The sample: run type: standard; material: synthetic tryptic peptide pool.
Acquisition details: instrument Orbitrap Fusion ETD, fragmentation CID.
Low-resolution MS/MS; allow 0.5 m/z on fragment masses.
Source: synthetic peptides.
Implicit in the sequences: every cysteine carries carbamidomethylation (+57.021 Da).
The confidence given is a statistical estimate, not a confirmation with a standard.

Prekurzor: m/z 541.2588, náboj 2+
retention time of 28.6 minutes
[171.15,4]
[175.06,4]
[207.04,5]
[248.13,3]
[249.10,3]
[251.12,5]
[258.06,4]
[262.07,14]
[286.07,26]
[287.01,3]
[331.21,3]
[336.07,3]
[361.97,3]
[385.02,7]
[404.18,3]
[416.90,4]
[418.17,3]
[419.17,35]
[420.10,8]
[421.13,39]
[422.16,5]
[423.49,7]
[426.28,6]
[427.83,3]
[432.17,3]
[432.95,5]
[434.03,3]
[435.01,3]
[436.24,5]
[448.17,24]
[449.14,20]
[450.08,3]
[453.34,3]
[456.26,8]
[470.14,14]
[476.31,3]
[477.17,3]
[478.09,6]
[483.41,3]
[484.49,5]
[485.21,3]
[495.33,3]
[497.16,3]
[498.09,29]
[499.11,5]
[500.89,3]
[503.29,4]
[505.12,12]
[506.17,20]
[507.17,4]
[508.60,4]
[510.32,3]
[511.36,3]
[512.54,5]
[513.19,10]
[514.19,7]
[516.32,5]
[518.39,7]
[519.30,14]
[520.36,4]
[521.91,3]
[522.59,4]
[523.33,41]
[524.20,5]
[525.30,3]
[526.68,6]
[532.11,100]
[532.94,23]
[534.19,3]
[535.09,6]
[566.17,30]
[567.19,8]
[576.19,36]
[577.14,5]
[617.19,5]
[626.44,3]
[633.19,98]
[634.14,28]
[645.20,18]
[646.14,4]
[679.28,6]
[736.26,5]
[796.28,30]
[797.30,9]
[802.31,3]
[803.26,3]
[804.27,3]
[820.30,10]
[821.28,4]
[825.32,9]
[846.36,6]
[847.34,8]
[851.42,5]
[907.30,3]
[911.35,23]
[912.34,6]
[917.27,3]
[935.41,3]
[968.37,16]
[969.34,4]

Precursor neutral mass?
In daltons, 1080.503, from (m/z − 1.00728) × 2.

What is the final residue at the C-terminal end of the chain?
Arginine, written R.

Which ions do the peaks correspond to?
b2 (171.15); y1 (175.06); a3 (258.06); y2 (262.07); b3 (286.07); a4 (421.13); y3 (448.17); b4 (449.14); b4 iso1 (450.08); y8(2+) (456.26); b5 (506.17); b5 iso1 (507.17); y4 (519.30); y4 iso1 (520.36); parent-18(2+) (532.11); y5 (576.19); y5 iso1 (577.14); y6 (633.19); y7 (796.28); y7 iso1 (797.30); b8-18 (802.31); b8 (820.30); b8 iso1 (821.28); b9 (907.30); y8 (911.35); y8 iso1 (912.34); y9 (968.37); y9 iso1 (969.34)

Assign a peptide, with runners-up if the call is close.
{"LGDYGGAWSR": 0.99}

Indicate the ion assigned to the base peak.
Peak at m/z 532.11, assigned parent-18(2+): the whole peptide after loss of water.

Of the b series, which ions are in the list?
b2, b3, b4, b5, b8 and b9.

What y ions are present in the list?
y1, y2, y3, y4, y5, y6, y7, y8 and y9.

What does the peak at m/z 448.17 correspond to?
The annotation at m/z 448.17 is y3, which stands for the last 3 residues (WSR), charge 1+.